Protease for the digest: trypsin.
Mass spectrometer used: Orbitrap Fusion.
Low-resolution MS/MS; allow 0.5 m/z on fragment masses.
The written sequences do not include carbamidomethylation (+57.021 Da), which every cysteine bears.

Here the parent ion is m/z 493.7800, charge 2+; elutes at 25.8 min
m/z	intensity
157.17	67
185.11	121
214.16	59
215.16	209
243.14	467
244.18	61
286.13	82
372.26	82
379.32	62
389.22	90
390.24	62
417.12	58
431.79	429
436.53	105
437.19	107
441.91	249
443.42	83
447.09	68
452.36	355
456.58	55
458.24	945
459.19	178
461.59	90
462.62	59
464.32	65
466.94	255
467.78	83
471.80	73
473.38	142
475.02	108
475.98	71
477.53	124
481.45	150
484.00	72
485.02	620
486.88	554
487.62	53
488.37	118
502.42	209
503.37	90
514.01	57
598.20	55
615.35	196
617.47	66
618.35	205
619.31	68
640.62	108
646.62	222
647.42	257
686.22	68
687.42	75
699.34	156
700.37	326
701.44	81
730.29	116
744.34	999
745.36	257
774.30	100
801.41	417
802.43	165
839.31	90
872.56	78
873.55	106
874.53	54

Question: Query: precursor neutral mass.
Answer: Using (m/z − 1.00728) × 2, the mass is 985.545 Da.

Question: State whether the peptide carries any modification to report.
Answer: No, there is none to report.

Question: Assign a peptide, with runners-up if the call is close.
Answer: IEELLNAGK
Probability: 0.99

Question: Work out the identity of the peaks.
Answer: a2 = 215.16, b2 = 243.14, b3 = 372.26, y4 = 389.22, y8(2+) = 437.19, p-18(2+) = 485.02, y5 = 502.42, y5 13C = 503.37, y6 = 615.35, y7 = 744.34, y7 13C = 745.36, y8 = 873.55, y8 13C = 874.53

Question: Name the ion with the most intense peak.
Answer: Assignment for m/z 744.34: y7, i.e. the last 7 residues (ELLNAGK), charge 1+.

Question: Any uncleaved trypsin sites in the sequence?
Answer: No.